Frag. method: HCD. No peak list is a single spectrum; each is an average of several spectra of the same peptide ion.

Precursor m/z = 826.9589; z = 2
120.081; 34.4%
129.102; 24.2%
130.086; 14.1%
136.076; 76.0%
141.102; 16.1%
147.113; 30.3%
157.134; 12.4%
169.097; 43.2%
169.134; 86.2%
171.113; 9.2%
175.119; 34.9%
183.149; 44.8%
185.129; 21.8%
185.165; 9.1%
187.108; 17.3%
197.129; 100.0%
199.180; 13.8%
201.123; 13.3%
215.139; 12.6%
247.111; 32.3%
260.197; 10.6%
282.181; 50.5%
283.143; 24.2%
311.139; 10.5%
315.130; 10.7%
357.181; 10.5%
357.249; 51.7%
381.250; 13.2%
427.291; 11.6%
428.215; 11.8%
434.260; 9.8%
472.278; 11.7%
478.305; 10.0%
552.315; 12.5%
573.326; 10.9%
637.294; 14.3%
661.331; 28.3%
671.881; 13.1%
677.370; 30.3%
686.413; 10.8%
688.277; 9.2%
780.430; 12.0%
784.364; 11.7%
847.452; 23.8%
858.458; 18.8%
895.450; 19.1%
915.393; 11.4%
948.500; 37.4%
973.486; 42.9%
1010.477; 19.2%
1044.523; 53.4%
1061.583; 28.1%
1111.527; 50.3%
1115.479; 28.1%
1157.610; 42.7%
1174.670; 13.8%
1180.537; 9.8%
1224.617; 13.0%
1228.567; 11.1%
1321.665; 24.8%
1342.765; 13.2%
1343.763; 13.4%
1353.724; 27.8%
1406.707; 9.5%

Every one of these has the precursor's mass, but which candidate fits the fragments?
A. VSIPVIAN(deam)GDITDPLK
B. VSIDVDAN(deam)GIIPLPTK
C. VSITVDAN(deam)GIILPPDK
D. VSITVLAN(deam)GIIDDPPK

A; VSIPVIAN(deam)GDITDPLK. b and y ions matched to peaks: 13 for A, 4 for B, 4 for C and 4 for D.

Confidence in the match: confident, 99%
Explained peaks:
- y10, 1044.523
- y3, 357.249
- b3-H2O, 282.181
- b2-H2O, 169.097
- y9, 973.486
- y11, 1157.610
- y1, 147.113
- y13(2+), 677.370
- y13, 1353.724
- y1-H2O, 129.102
- y8, 858.458
- b2, 187.108
- y1-NH3, 130.086
- internal PVIA, 381.250
- y4, 472.278
- y5, 573.326
- y6, 686.413
- y2, 260.197
- internal IAN(deam)G, 357.181
- b5-H2O, 478.305